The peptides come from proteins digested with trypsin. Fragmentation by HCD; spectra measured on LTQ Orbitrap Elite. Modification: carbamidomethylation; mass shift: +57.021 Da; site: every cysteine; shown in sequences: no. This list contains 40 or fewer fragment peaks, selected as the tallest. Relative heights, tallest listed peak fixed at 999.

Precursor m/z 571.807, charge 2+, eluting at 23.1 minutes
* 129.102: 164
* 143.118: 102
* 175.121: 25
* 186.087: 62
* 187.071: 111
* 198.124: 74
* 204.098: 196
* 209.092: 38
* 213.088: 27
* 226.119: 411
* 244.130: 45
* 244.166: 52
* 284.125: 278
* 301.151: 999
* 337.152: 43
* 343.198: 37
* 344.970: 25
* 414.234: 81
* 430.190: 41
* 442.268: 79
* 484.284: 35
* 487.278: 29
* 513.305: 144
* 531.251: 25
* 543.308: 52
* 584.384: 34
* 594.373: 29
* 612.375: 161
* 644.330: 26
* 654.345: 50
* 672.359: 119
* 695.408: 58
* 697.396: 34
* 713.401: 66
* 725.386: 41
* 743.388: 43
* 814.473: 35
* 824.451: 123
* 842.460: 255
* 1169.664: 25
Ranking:
1. GIKDVVTQ[Deamidated]PQG | 99%
Mods: deamidation on Q8
Calculated mass: 1141.5979 Da
Matched intensity: 78%
Bonds covered: 6 of 10
Measured neutral mass: 1141.599 Da
Order taken from the database: G1-D4, Q10-G11
Marked peaks:
- y2+, 204.098
- y3+, 301.151
- y4+, 430.190
- y5+, 531.251
- b4+, 414.234
- b5+, 513.305
- b6+, 612.375
- b8+, 842.460
- y2-H2O+, 186.087
- y2-NH3+, 187.071
- y3-NH3+, 284.125
- b6-H2O+, 594.373
- b7-H2O+, 695.408
- b8-H2O+, 824.451
- a2+, 143.118
- a8+, 814.473
- internal-PQ-CO, 198.124
- internal-PQ, 226.119
- internal-KD, 244.130
- internal-KDV, 343.198
- internal-KDVV, 442.268